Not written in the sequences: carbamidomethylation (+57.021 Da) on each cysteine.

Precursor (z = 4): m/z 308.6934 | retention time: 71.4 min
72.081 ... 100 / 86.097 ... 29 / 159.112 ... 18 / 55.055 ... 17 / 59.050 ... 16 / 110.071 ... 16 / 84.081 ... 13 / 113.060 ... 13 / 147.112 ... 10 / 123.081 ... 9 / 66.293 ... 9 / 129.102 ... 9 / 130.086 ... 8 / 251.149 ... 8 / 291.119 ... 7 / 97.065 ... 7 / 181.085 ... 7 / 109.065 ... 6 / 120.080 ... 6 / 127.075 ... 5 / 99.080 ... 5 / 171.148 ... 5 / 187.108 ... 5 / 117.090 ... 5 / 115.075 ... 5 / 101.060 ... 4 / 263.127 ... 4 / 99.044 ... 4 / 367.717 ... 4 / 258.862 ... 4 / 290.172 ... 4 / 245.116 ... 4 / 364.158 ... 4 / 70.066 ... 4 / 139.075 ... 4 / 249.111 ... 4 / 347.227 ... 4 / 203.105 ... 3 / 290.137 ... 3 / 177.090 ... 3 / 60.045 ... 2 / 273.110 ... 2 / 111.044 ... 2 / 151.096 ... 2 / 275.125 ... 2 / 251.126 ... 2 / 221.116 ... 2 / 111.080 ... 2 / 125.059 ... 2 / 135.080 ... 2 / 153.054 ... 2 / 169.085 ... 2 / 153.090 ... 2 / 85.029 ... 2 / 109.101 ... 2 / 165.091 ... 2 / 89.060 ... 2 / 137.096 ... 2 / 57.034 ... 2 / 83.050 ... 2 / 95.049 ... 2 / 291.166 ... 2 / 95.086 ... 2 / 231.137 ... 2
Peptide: VVSVLHHLSIK (confidence 90%)
PTMs: none
Calculated monoisotopic mass: 1230.7448 Da
Intensity explained: 45%
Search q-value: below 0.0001
Taxon: Mus musculus
Precursor neutral mass: 1230.744 Da
Marked peaks:
147.112	y(1)
347.227	y(3)
367.717	y(6)^2
129.102	y(1)-18
130.086	y(1)-17
171.148	a(2)
60.045	S immonium
72.081	V immonium
84.081	K-17 immonium
86.097	L/I immonium
110.071	H immonium

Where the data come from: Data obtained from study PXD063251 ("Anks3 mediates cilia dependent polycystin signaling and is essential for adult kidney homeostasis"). Sample from Mus musculus. Experimental condition: strain: Pkd1 flox/flox; Pax8rtTA; TetOCre; material: primary kidney cell culture; extract: anti-Anks3 immunoprecipitate, 75 kDa gel band. Digestion of the proteins employed trypsin. Source instrument: Q Exactive Plus.